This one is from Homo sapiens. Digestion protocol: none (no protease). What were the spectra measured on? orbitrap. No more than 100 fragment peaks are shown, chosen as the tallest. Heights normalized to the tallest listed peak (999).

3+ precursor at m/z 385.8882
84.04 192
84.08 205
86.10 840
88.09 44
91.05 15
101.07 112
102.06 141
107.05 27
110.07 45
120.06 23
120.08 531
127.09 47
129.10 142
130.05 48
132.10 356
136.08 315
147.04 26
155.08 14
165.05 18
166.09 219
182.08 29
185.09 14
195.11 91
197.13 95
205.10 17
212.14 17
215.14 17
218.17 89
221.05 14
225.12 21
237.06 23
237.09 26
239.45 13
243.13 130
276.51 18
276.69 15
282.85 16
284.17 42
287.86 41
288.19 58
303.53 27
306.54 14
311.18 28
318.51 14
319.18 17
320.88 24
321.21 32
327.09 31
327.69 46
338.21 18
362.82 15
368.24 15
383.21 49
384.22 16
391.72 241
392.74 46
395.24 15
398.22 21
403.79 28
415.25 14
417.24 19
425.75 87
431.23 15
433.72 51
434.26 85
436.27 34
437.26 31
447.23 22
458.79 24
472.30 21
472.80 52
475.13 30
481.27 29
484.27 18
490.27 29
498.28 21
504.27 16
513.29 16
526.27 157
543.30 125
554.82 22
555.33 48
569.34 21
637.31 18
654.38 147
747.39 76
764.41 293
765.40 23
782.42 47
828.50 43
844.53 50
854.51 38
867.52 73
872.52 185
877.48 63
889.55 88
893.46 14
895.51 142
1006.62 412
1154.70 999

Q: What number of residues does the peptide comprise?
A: Its length is 10 residues.

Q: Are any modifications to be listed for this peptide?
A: No modifications to list.

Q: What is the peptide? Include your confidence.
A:
1. GPRSQKQLEL | very high, 99%

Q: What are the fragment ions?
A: y1 = 132.10, b2 = 155.08, b3 = 311.18, b4 = 398.22, b5 = 526.27, b6 = 654.38, b6^2 = 327.69, b7 = 782.42, b7^2 = 391.72, b8 = 895.51, y2-H2O = 243.13, y4-H2O = 484.27, b6-NH3^2 = 319.18, b7-H2O = 764.41, b7-NH3 = 765.40, b7-NH3^2 = 383.21, b9-NH3^2 = 504.27, a2 = 127.09, a5 = 498.28, a8 = 867.52, imm. E-H2O = 84.04, imm. K-NH3 = 84.08, imm. L/I = 86.10, imm. Q = 101.07, imm. E = 102.06

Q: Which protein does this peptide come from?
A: Non-structural maintenance of chromosomes element 3 homolog (NSMCE3, Q96MG7), residues 78 to 87.